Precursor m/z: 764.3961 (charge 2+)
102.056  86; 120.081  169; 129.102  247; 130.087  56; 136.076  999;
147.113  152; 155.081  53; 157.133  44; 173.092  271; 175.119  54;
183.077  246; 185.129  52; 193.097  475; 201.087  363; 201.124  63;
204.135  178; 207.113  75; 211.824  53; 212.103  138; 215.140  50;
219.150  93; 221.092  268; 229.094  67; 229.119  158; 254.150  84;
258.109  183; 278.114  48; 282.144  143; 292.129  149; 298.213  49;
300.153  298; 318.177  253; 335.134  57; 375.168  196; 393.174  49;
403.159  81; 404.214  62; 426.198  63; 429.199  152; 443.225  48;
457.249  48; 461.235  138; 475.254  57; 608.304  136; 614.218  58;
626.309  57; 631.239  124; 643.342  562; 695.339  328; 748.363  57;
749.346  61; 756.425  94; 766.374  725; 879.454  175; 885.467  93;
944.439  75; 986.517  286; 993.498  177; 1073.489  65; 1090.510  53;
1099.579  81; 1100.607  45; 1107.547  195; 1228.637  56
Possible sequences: {"EAVEITEIPAANE[Methyl]K": "85%", "other": "15%"}
Elemental formula: C66H110N16O25
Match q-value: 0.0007
Source protein: S-ribosylhomocysteine lyase (luxS, O34667)
Fragment annotation:
147.113,y1 +K
404.214,y3 +NE[Methyl]
475.254,y4 +A
756.425,y7 +IPA
986.517,y9 +TE
1099.579,y10 +I
1228.637,y11 +E
201.087,b2 +EA
300.153,b3 +V
429.199,b4 +E
643.342,b6 +IT
885.467,b8 +EI
129.102,y1-H2O
130.087,y1-NH3
457.249,y4-H2O
626.309,y6-NH3
183.077,b2-H2O
282.144,b3-H2O
102.056,a1
173.092,a2

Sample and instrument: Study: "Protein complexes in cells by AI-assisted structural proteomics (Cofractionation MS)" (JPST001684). This sample is of Bacillus subtilis subsp. subtilis str. 168 origin. Recorded for this sample: strain: 168. Digestion enzyme: trypsin. Instrument: Q Exactive.